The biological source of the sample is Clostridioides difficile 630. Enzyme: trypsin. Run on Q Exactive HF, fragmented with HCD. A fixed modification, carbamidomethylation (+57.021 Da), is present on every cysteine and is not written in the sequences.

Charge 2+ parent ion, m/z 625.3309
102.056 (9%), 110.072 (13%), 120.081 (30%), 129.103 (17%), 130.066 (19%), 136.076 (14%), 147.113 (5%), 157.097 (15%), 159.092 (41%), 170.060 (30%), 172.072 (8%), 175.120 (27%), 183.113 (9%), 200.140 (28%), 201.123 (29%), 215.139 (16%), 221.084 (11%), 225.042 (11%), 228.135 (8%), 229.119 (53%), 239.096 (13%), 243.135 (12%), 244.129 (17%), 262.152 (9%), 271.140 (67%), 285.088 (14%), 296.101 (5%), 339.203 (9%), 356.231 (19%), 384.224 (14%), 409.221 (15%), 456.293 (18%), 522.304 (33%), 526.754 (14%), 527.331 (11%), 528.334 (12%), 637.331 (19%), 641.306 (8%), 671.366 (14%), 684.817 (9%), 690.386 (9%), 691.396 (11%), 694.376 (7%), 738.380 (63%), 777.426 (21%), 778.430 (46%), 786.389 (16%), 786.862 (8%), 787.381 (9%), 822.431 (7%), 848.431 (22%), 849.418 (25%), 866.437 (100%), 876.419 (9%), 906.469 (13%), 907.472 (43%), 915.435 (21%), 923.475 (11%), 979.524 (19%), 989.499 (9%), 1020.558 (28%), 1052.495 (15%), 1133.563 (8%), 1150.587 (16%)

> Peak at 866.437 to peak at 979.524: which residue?
Subtraction gives 113.087, which matches the residue mass of leucine or isoleucine (L/I) (113.084).

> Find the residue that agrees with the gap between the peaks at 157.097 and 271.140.
A difference of 114.043 is observed; it matches asparagine (N), residue mass 114.043.

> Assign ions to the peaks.
175.120 [y1], 262.152 [y2], 409.221 [y3], 522.304 [y4], 637.331 [y5], 738.380 [y6], 866.437 [y7], 979.524 [y8], 1150.587 [y10], 157.097 [b2], 271.140 [b3], 384.224 [b4], 848.431 [y7-H2O], 849.418 [y7-NH3], 1133.563 [y10-NH3], 129.103 [a2], 356.231 [a4], 120.081 [F immonium]

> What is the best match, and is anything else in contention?
VGNIQTDIFSR [confident, 99%]

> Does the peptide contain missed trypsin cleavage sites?
Count: 0.

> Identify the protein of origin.
Subtilisin-like serine germination related protease (cspBA, Q185B9), residues 182 to 192.